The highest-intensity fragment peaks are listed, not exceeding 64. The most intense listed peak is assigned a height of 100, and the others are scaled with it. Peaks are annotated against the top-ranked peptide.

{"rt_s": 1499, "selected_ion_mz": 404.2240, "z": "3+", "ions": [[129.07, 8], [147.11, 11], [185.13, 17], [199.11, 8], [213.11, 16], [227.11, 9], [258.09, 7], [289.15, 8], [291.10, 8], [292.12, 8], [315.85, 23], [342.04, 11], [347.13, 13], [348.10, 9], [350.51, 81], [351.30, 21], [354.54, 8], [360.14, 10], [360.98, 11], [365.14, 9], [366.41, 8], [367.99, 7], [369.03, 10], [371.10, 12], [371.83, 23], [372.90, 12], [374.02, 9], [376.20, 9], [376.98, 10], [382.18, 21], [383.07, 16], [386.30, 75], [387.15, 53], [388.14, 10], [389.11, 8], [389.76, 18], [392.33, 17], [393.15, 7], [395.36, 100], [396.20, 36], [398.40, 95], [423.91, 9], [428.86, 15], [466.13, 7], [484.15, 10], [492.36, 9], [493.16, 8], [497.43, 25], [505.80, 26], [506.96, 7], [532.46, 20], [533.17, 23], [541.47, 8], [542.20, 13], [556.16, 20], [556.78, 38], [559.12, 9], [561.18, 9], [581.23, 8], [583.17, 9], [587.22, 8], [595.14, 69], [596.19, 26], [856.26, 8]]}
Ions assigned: none made
Assignment: not identified

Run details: Sample: Escherichia coli. Recorded for this sample: method: C18 nanoLC, Orbitrap Fusion Lumos, positive mode, DDA CID. The digestion used trypsin. These are CID spectra. The fragment scans are low resolution (about ±0.5 m/z).